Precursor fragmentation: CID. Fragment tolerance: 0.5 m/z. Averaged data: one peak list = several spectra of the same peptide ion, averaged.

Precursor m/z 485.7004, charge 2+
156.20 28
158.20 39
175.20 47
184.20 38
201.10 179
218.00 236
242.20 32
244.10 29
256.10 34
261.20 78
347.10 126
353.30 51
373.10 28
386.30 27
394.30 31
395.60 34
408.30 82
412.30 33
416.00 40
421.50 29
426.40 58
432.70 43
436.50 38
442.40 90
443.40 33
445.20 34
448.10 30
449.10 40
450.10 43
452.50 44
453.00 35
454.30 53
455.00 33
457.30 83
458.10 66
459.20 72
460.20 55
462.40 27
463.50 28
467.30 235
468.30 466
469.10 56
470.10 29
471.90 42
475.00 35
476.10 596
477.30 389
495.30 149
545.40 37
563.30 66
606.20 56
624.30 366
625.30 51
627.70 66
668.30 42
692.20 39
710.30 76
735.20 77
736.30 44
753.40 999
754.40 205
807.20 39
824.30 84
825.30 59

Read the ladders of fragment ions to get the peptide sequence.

Precursor m/z 485.7004 at 2+ works out to 969.386 Da neutral mass.

The y ions, taken from the C-terminus, build up from water plus a proton (19.018):
y2 261.20: +242.18 = a gap that could be E + L/I, or K/Q + N
y3 408.30: +147.10 = F
y4 495.30: +87.00 = S
y5 624.30: +129.00 = E
y6 753.40: +129.10 = E
From: last y ion; to: whole peptide (MH+); difference: 216.99 = a gap that could be C + N

We read the b series from the N-terminus, starting from a proton (1.007):
b2 218.00: +216.99 = a gap that could be C + N
b3 347.10: +129.10 = E
b4 476.10: +129.00 = E
b5 563.30: +87.20 = S
b6 710.30: +147.00 = F
b7 824.30: +114.00 = N
Last b -> MH+ - H2O (whole peptide): 128.08 = K/Q

That gives <216.99>EESFN(K/Q); these steps do not settle the rest.

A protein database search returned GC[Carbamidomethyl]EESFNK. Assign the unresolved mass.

216.99: GC[Carbamidomethyl], 217.052 by calculation
Whole peptide: calculated 969.386 Da, measured 969.386.

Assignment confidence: 99%
Fragment assignments: 261.20: y2+, 408.30: y3+, 495.30: y4+, 624.30: y5+, 753.40: y6+, 457.30: y7++, 218.00: b2+, 347.10: b3+, 476.10: b4+, 563.30: b5+, 710.30: b6+, 824.30: b7+, 201.10: b2-NH3+, 692.20: b6-H2O+, 625.30: y5+ isotope, 754.40: y6+ isotope